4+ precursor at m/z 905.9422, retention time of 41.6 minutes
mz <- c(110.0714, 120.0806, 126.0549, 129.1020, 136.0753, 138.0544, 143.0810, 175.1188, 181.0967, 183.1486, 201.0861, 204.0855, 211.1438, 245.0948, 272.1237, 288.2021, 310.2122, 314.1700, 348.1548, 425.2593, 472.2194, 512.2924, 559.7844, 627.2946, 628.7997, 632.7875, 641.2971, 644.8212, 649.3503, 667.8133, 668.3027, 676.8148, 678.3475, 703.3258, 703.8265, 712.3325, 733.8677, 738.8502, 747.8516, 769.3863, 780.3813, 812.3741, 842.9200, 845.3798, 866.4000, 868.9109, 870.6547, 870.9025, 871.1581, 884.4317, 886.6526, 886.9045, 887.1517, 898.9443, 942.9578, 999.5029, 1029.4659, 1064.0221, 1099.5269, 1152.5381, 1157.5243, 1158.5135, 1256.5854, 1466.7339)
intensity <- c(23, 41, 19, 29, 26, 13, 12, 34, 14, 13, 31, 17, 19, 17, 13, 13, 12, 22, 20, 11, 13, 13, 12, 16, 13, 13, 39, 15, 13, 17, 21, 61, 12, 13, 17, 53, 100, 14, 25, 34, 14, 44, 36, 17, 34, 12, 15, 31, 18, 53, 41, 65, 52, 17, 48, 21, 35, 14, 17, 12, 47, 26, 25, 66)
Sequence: M[+15.9949]PNLLGHTSQGEAAAELAEFAPLVQYGC[+57.0215]HSHLR (0.99)
Modified residues: oxidation on M1 and carbamidomethylation on C28 | Calculated monoisotopic mass: 3619.7300 Da | From protein: Frizzled-9 (FZD9, O00144) | Protein positions: 57-89 | Order not shown by the fragments: M1-P2, N3-L4, L5-G11, A18-E19, P22-L23, G27-C28
What each peak is:
175.1188,y1
288.2021,y2
425.2593,y3
512.2924,y4
649.3503,y5
866.4000,y7
1029.4659,y8
1157.5243,y9
1256.5854,y10
628.7997,y10^2
1466.7339,y12
733.8677,y12^2
769.3863,y13^2
842.9200,y14^2
942.9578,y16^2
999.5029,y17^2
1064.0221,y18^2
245.0948,b2
472.2194,b4
1152.5381,b11
641.2971,b12^2
676.8148,b13^2
712.3325,b14^2
747.8516,b15^2
812.3741,b16^2
868.9109,b17^2
181.0967,b2-CH4SO
632.7875,b12-NH3^2
667.8133,b13-H2O^2
668.3027,b13-NH3^2
703.3258,b14-H2O^2
703.8265,b14-NH3^2
738.8502,b15-H2O^2
143.0810,internal AA
183.1486,internal PL-CO
201.0861,internal EA
211.1438,internal PL
272.1237,internal EAA
310.2122,internal PLV
314.1700,internal AEL
348.1548,internal AEF
110.0714,immonium H
120.0806,immonium F
136.0753,immonium Y

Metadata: The sample analysed here came from Homo sapiens. Recorded for this sample: material: urine; clinical group: healthy; extract: protein fraction (ultrafiltration retentate, digested); fraction: fraction 7-9; method: LC-MS/MS, Q Exactive. The fragments were produced by HCD.